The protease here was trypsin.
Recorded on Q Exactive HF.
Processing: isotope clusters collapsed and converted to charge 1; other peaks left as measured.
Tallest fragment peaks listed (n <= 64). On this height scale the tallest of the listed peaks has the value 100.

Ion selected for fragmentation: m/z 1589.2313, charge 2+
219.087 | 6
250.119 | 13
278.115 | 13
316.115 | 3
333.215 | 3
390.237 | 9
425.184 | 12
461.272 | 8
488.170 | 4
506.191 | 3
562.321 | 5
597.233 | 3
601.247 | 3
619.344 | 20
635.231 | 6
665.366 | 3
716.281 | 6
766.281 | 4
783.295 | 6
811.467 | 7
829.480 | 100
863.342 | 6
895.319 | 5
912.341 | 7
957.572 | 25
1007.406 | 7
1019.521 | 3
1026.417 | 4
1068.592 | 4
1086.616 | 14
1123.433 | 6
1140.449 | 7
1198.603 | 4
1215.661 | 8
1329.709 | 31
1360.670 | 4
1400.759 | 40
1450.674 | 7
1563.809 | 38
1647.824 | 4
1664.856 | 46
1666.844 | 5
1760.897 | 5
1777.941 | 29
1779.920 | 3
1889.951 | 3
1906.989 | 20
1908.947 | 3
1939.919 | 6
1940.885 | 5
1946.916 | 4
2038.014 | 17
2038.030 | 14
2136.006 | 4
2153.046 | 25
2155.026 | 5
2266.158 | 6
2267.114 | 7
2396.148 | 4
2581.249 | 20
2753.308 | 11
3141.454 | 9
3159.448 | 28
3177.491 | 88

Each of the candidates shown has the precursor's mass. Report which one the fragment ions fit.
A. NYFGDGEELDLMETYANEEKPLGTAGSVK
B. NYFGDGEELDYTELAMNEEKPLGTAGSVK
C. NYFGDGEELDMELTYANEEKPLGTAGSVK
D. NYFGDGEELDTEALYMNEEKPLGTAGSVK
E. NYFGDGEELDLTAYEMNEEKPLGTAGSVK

Answer: C
b and y ions matched in the spectrum: 26 for A, 23 for B, 28 for C, 23 for D and 23 for E.

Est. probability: 99%
Annotation:
m/z 333.215: y3+
m/z 390.237: y4+
m/z 461.272: y5+
m/z 562.321: y6+
m/z 619.344: y7+
m/z 829.480: y9+
m/z 957.572: y10+
m/z 1086.616: y11+
m/z 1215.661: y12+
m/z 1329.709: y13+
m/z 1400.759: y14+
m/z 1563.809: y15+
m/z 1664.856: y16+
m/z 1777.941: y17+
m/z 1906.989: y18+
m/z 2038.014: y19+
m/z 1019.521: y19++
m/z 2153.046: y20+
m/z 2266.158: y21+
m/z 2581.249: y24+
m/z 2753.308: y26+
m/z 1450.674: y27++
m/z 278.115: b2+
m/z 425.184: b3+
m/z 597.233: b5+
m/z 783.295: b7+
m/z 912.341: b8+
m/z 1140.449: b10+
m/z 811.467: y9-H2O+
m/z 1647.824: y16-NH3+
m/z 1760.897: y17-NH3+
m/z 1889.951: y18-NH3+
m/z 2136.006: y20-NH3+
m/z 766.281: b7-NH3+
m/z 895.319: b8-NH3+
m/z 1007.406: b9-H2O+
m/z 1123.433: b10-NH3+
m/z 250.119: a2+
m/z 316.115: internal-GEE